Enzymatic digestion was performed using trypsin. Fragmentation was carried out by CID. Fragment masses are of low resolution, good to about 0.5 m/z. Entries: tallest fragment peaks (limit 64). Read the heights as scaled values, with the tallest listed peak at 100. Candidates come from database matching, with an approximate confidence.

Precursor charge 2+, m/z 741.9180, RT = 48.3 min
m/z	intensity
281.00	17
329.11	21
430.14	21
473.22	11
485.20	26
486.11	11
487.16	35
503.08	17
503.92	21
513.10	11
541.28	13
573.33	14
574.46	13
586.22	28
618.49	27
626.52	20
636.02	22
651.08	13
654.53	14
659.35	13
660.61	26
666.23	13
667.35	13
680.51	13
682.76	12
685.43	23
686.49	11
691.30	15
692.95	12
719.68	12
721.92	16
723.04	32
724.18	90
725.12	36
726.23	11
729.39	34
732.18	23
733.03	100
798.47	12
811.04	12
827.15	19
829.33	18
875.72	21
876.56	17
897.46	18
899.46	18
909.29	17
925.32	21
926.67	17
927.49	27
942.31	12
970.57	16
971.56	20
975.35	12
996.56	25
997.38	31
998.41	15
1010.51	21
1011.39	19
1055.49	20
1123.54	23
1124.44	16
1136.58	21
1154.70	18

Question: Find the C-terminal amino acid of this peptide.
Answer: That is arginine (R).

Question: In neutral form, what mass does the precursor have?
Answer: It is 1481.821 Da, since (m/z − 1.00728) × 2 gives that value.

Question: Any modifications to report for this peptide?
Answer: No.

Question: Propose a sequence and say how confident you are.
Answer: VLSQGVDVVVGTPGR
Reliability: very high, 99%

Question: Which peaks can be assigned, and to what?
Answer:
  329.11 y3+ +PGR
  430.14 y4+ +T
  487.16 y5+ +G
  586.22 y6+ +V
  685.43 y7+ +V
  899.46 y9+ +DV
  1055.49 y11+ +GV
  636.02 y13++ +SQ
  485.20 b5+
  798.47 b8+ +VDV
  897.46 b9+ +V
  996.56 b10+ +V
  1154.70 b12+ +GT
  1136.58 b12-H2O+
  733.03 precursor-H2O++
  486.11 b5+ isotope
  686.49 y7+ isotope

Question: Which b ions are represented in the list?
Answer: b5, b8, b9, b10 and b12.

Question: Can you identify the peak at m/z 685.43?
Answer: The peak at m/z 685.43 belongs to y7+, i.e. the last 7 residues (VVGTPGR), charge 1+.